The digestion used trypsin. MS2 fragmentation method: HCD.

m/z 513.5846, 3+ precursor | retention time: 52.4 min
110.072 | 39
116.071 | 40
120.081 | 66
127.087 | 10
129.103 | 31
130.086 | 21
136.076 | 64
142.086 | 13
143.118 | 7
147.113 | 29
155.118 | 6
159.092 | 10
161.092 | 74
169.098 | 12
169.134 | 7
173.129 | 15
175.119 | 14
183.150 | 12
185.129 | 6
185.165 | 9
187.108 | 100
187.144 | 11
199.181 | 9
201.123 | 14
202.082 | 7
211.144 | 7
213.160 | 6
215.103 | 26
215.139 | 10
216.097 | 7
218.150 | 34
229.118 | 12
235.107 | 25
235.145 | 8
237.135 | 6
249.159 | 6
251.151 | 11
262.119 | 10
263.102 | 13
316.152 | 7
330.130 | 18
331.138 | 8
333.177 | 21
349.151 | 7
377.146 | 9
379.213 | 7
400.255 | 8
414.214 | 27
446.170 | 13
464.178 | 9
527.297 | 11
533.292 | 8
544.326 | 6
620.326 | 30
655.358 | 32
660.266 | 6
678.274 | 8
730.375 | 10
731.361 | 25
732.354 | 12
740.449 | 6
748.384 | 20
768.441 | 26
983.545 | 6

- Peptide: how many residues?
  Residue count: 14.

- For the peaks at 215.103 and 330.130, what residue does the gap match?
  A residue mass of 115.027, that of aspartate (D), matches the observed gap of 115.027.

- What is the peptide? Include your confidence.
  DVDFNSIQSSIDAK
Match probability: 99%

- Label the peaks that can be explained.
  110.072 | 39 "?"
116.071 | 40 "?"
120.081 | 66 "F immonium"
127.087 | 10 "?"
129.103 | 31 "y1-H2O+"
130.086 | 21 "y1-NH3+"
136.076 | 64 "?"
142.086 | 13 "?"
143.118 | 7 "?"
147.113 | 29 "y1+"
155.118 | 6 "?"
159.092 | 10 "?"
161.092 | 74 "?"
169.098 | 12 "?"
169.134 | 7 "?"
173.129 | 15 "?"
175.119 | 14 "?"
183.150 | 12 "?"
185.129 | 6 "?"
185.165 | 9 "?"
187.108 | 100 "a2+"
187.144 | 11 "?"
199.181 | 9 "?"
201.123 | 14 "y2-NH3+"
202.082 | 7 "?"
211.144 | 7 "?"
213.160 | 6 "?"
215.103 | 26 "b2+"
215.139 | 10 "?"
216.097 | 7 "?"
218.150 | 34 "y2+"
229.118 | 12 "?"
235.107 | 25 "?"
235.145 | 8 "?"
237.135 | 6 "?"
249.159 | 6 "?"
251.151 | 11 "?"
262.119 | 10 "?"
263.102 | 13 "?"
316.152 | 7 "y3-NH3+"
330.130 | 18 "b3+"
331.138 | 8 "FNS-H2O internal"
333.177 | 21 "y3+"
349.151 | 7 "FNS internal"
377.146 | 9 "DFN internal"
379.213 | 7 "?"
400.255 | 8 "?"
414.214 | 27 "?"
446.170 | 13 "?"
464.178 | 9 "DFNS internal"
527.297 | 11 "?"
533.292 | 8 "y5+"
544.326 | 6 "?"
620.326 | 30 "y6+"
655.358 | 32 "?"
660.266 | 6 "b6-H2O+"
678.274 | 8 "b6+"
730.375 | 10 "y7-H2O+"
731.361 | 25 "y7-NH3+"
732.354 | 12 "?"
740.449 | 6 "?"
748.384 | 20 "y7+"
768.441 | 26 "?"
983.545 | 6 "?"

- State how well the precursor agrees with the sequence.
  The mass error is +3.9 ppm, as the calculated m/z is 513.5826.

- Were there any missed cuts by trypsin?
  None.